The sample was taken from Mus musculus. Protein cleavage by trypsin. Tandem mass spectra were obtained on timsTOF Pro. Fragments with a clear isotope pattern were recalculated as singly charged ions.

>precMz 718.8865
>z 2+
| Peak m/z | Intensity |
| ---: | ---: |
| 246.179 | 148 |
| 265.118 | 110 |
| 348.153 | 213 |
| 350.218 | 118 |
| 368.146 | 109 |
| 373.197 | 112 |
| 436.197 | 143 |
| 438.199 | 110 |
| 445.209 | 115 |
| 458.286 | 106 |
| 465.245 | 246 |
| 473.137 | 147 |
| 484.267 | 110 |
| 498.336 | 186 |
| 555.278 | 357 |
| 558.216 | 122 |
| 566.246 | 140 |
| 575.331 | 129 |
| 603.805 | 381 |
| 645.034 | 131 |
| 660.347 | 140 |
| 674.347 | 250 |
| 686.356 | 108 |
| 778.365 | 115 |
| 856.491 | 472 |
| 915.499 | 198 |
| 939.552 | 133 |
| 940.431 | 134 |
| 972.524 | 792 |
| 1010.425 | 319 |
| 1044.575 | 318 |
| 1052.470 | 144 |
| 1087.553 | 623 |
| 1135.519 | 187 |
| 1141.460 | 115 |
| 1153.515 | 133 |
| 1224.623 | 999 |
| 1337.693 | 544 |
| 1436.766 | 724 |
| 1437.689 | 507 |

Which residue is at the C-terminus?
Arginine, written R.

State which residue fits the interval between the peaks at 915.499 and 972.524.
Gap 57.025: glycine (G), residue mass 57.021.

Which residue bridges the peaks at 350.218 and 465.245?
The residue mass of aspartate (D) is 115.027, which matches the gap of 115.027.

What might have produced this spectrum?
VLHDGGC(cam)SLPILR - high

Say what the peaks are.
350.218 -> b3, 465.245 -> b4, 498.336 -> y4, 603.805 -> y11-H2O 2+, 660.347 -> y12-H2O 2+, 915.499 -> y8, 972.524 -> y9, 1087.553 -> y10, 1224.623 -> y11, 1337.693 -> y12, 1436.766 -> parent

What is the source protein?
Latent-transforming growth factor beta-binding protein 4 (Ltbp4, Q8K4G1), residues 411 to 423.

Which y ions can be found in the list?
y4, y8, y9, y10, y11 and y12.

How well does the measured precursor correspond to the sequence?
The mass error is -1.5 ppm, as the calculated m/z is 718.8876.

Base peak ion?
Ion: y11. m/z: 1224.623. Corresponds to the last 11 residues (HDGGCSLPILR), charge 1+.